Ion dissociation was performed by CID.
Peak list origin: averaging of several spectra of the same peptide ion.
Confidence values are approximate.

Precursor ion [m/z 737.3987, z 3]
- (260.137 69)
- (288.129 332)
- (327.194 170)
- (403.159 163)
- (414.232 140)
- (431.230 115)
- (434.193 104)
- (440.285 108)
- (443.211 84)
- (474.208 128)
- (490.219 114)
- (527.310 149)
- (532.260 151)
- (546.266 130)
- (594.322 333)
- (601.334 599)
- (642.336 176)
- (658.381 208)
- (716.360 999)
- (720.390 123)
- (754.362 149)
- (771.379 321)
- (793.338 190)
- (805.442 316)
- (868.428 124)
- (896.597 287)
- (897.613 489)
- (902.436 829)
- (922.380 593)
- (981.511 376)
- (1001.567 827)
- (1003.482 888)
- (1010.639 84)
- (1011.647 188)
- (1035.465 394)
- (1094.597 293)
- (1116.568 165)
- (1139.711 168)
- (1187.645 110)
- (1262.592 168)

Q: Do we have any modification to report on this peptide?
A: No, there is none to report.

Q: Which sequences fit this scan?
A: VLNSLDEPLLITWDGIQQR (99%)

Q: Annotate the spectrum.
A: 716.360: y6 | 1003.482: y8 | 902.436: y7 | 601.334: y5 | 981.511: b9 | 288.129: internal TW | 771.379: b7 | 1094.597: b10 | 642.336: b6 | 327.194: b3 | 1116.568: y9 | 403.159: internal TWD | 527.310: b5 | 414.232: b4 | 868.428: b8 | 720.390: y12(2+) | 431.230: y3 | 443.211: y7-NH3(2+) | 260.137: internal TW-CO

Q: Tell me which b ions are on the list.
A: b3, b4, b5, b6, b7, b8, b9 and b10.

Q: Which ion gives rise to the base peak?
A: Peak m/z 716.360 -> y6: the last 6 residues (DGIQQR), charge 1+.

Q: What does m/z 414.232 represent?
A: The identity of the m/z 414.232 peak is b4: the first 4 residues (VLNS), charge 1+.

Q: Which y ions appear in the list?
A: y3, y5, y6, y7, y8, y9 and y12.